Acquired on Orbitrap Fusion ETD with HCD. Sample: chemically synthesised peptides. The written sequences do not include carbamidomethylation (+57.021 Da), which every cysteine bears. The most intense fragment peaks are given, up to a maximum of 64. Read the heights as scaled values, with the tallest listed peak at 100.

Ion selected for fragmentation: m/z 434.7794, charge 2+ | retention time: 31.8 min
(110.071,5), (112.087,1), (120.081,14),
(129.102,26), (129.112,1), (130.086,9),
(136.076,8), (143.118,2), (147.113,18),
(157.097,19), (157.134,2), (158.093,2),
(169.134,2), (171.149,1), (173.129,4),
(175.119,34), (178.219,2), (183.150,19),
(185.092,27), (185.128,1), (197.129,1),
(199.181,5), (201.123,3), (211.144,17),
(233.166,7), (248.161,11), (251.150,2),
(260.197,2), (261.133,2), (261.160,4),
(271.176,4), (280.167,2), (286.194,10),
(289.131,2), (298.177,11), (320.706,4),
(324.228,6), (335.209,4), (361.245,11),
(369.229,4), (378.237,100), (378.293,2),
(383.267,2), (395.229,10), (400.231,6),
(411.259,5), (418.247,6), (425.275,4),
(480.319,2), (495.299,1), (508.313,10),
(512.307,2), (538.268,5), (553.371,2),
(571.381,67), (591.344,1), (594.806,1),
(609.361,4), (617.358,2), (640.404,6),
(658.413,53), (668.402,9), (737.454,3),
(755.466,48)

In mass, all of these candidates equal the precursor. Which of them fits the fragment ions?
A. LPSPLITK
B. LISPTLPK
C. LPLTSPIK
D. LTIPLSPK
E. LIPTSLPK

LPSPLITK, labeled A. Counting the matched b and y ions gives 12 for A, 5 for B, 10 for C, 5 for D and 6 for E.

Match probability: 99%
Identified fragments: 129.10: y1-H2O, 130.09: y1-NH3, 147.11: y1, 157.10: int. PS-CO, 183.15: a2, 185.09: int. PS, 211.14: b2, 248.16: y2, 280.17: b3-H2O, 286.19: y5^2+, 298.18: b3, 320.71: y6-H2O^2+, 324.23: int. PLI, 361.25: y3, 369.23: y7-H2O^2+, 378.24: y7^2+, 395.23: b4, 411.26: int. SPLI, 425.28: int. PLIT, 480.32: a5, 508.31: b5, 553.37: y5-H2O, 571.38: y5, 609.36: int. PSPLIT, 640.40: y6-H2O, 658.41: y6, 737.45: y7-H2O, 755.47: y7